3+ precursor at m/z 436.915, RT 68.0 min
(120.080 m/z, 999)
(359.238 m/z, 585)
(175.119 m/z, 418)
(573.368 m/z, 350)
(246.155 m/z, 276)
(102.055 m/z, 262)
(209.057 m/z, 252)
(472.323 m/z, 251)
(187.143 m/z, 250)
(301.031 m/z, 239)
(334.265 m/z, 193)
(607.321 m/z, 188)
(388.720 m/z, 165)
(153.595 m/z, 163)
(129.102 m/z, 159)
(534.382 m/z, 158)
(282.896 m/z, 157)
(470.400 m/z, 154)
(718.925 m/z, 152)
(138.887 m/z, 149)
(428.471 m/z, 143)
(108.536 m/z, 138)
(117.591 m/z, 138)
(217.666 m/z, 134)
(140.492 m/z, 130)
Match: KMISFETLLAR
Certainty: firm, 99%
Lower-ranked matches: n/a
PTMs: none
Formula: C59H101N15O16S
Backbone bonds with an ion: 6 of 10
From protein: DNA gyrase subunit B (gyrB, A0A0K2G792)
Residues: 604-614
Protein's organism: Nitrospira moscoviensis
Precursor neutral mass: 1307.723 Da
Order taken from the database: K1-F5
Annotation: 175.119 (y1); 246.155 (y2); 359.238 (y3); 472.323 (y4); 573.368 (y5); 607.321 (b5); 102.055 (immonium E); 120.080 (immonium F)

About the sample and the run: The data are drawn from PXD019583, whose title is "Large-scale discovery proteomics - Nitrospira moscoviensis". In terms of species, the sample is from Nitrospira moscoviensis. The sample: run type: fraction series; strain: M-1; genome: NZ_CP011801.1; material: cells; medium: NOB mineral salts medium with nitrite; setting: membrane bioreactor, steady state; extract: soluble protein fraction, high pH reversed-phase fractionated; fraction: high pH fraction 8. Cleavage enzyme: trypsin. Mass spectrometer used: Q Exactive.